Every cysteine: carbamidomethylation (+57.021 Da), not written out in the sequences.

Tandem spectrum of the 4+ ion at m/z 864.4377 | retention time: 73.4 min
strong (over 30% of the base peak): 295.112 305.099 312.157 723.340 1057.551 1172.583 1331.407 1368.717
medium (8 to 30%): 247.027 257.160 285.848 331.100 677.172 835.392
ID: FM[+15.9949]VQNQAISNLLYSTQETPVDLNNNVDIQK via the M+2 peak (confidence 0.55)
Fragment assignments: y2-H2O at 257.160, b2 at 295.112, int PVD at 312.157, b7 at 835.392, y9 at 1057.551, y10 at 1172.583, y12 at 1368.717

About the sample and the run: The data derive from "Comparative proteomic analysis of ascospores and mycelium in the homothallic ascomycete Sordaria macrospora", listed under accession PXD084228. The analysed material came from Sordaria macrospora. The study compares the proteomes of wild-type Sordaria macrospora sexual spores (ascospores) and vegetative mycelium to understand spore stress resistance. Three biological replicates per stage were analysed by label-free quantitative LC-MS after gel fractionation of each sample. The digest was prepared with trypsin. Precursors were fragmented using HCD; instrument: Q Exactive HF.